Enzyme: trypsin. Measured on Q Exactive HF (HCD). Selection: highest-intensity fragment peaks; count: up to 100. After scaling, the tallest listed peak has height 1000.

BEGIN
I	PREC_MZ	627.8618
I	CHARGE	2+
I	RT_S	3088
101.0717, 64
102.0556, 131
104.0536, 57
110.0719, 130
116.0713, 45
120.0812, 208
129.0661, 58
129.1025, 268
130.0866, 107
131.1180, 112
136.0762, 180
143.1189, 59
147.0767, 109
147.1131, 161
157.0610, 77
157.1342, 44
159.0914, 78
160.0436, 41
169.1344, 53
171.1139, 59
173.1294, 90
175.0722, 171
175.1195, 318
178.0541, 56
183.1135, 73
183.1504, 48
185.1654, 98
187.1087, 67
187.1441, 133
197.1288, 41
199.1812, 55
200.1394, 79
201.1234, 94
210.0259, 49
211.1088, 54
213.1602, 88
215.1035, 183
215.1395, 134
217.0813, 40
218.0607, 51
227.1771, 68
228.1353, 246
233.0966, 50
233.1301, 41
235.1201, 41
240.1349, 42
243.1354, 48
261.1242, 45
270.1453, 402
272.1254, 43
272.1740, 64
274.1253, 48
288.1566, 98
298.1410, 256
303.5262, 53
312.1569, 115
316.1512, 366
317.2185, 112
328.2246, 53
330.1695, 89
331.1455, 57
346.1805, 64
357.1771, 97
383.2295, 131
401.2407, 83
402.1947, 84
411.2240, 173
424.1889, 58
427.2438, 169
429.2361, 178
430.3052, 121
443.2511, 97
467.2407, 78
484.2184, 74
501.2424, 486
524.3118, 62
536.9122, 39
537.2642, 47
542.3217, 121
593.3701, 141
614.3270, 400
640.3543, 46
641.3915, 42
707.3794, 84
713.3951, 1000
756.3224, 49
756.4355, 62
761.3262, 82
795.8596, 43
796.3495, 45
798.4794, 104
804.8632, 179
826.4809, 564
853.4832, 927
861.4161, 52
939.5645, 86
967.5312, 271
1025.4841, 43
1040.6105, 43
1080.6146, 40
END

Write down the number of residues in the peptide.
The peptide has 11 residues.

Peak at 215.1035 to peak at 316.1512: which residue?
gap=101.0477; residue=threonine (T); residue mass=101.0477

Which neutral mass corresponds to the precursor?
Taking the proton mass 1.00728 off the m/z and then multiplying by 2 gives 1253.709 Da.

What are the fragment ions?
y1+ +R at 175.1195 | y4+ +PND at 501.2424 | y5+ +I at 614.3270 | y6+ +V at 713.3951 | y7+ +I at 826.4809 | y8+ +L at 939.5645 | y9+ +T at 1040.6105 | b2+ +VD at 215.1035 | b3+ +T at 316.1512 | b4+ +L at 429.2361 | b5+ +I at 542.3217 | b6+ +V at 641.3915 | y4-NH3+ at 484.2184 | b3-H2O+ at 298.1410 | b4-H2O+ at 411.2240 | b5-H2O+ at 524.3118 | a2+ at 187.1087 | a3+ at 288.1566 | a4+ at 401.2407 | int DTL-H2O at 312.1569 | int TLI at 328.2246 | int DTL at 330.1695 | int DTLI at 443.2511

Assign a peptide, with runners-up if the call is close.
VDTLIVIPNDR (almost certain)
Apparently also in the isolation window: SSLNPYYLGLK [z=2] - y1+ at 147.1131 | b2+ at 175.0722 | y3+ at 317.2185 | y4+ at 430.3052 | y5+ at 593.3701 | y6+ at 756.4355 | y7+ at 853.4832 | y8+ at 967.5312 | y9+ at 1080.6146